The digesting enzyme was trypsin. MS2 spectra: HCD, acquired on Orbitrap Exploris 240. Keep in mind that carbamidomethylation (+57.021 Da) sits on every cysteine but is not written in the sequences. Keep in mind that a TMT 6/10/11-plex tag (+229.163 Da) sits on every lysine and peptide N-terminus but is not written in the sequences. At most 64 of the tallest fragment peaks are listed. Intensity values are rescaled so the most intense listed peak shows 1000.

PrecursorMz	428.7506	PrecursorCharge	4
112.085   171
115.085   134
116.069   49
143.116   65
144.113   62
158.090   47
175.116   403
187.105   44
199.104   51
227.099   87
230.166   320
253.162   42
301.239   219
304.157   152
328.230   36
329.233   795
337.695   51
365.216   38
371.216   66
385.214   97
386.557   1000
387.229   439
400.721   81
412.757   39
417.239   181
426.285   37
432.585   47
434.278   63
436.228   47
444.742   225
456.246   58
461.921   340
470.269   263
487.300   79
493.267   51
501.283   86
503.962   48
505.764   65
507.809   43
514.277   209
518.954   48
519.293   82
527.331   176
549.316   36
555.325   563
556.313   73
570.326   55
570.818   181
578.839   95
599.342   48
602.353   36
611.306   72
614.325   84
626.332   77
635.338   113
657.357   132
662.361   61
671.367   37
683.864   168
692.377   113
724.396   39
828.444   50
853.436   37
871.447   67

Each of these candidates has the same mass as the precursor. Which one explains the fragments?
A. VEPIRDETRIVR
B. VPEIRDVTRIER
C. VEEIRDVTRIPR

B, VPEIRDVTRIER. Matched b and y ions: 10 for A, 16 for B and 4 for C.

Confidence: very strong, 99%
Peak assignments:
mz,ion
386.557,y9³⁺
329.233,b1
555.325,b3
387.229,y6²⁺
175.116,y1
461.921,y11³⁺
230.166,intact tag
470.269,b6²⁺
444.742,y7²⁺
301.239,a1
514.277,y8-NH3²⁺
417.239,y3
570.818,y9-NH3²⁺
527.331,a3
112.085,R-NH3 immonium
683.864,y11-NH3²⁺
304.157,y2
657.357,y5-NH3
635.338,y10-NH3²⁺
692.377,y11²⁺
385.214,internal-IRD
227.099,internal-PE
556.313,y4-NH3
611.306,internal-PEIRD
871.447,y7-NH3
570.326,b8²⁺
337.695,y5²⁺
199.104,internal-PE-CO
436.228,y7-NH3²⁺
158.090,y1-NH3
432.585,b9³⁺
412.757,b5²⁺
426.285,b2